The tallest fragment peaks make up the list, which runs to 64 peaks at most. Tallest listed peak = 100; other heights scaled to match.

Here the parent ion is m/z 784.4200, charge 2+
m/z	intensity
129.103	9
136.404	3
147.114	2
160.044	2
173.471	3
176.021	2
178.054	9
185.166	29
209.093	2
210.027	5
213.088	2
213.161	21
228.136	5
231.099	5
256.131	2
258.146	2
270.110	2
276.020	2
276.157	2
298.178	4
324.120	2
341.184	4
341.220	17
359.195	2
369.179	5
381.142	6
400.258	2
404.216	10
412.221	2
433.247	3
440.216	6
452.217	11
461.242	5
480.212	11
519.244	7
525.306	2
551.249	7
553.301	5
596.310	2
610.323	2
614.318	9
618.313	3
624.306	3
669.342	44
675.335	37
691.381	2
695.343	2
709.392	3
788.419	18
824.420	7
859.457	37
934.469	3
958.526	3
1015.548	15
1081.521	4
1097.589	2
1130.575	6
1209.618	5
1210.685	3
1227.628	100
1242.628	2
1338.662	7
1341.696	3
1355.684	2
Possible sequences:
1) LVQPDGVAIGVDGAEK (high, 99%)
Mods: none; Intensity explained: 78%; Protein: Protein-L-isoaspartate O-methyltransferase (pcm, Q1PVH9); Neutral mass: 1566.825 Da; Residues the ladder does not order: L1-V2, G13-A14
Matched peaks: [(147.114, "y1"), (276.157, "y2"), (404.216, "y4"), (519.244, "y5"), (618.313, "y6"), (675.335, "y7"), (788.419, "y8"), (859.457, "y9"), (958.526, "y10"), (1015.548, "y11"), (1130.575, "y12"), (1227.628, "y13"), (614.318, "y13²⁺"), (1355.684, "y14"), (213.161, "b2"), (341.220, "b3"), (553.301, "b5"), (610.323, "b6"), (709.392, "b7"), (129.103, "y1-H2O"), (258.146, "y2-H2O"), (1209.618, "y13-H2O"), (1338.662, "y14-NH3"), (669.342, "y14-H2O²⁺"), (691.381, "b7-H2O"), (185.166, "a2"), (525.306, "a5"), (213.088, "int PD"), (228.136, "int VQ"), (270.110, "int PDG"), (369.179, "int PDGV"), (440.216, "int VQPD")]

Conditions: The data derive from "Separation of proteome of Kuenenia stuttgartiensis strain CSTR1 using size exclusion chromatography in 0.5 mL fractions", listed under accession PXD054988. The sample analysed here came from Candidatus Kuenenia stuttgartensis. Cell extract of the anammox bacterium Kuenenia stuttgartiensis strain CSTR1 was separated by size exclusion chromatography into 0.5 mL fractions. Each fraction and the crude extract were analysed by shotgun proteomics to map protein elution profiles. Sample details: run type: fraction series; strain: CSTR1; material: cell extract; extract: size exclusion fraction F18 (0.5 mL); fraction: F18. Cleavage enzyme: trypsin. Mass spectrometer: Orbitrap Fusion. Fragmentation method: HCD.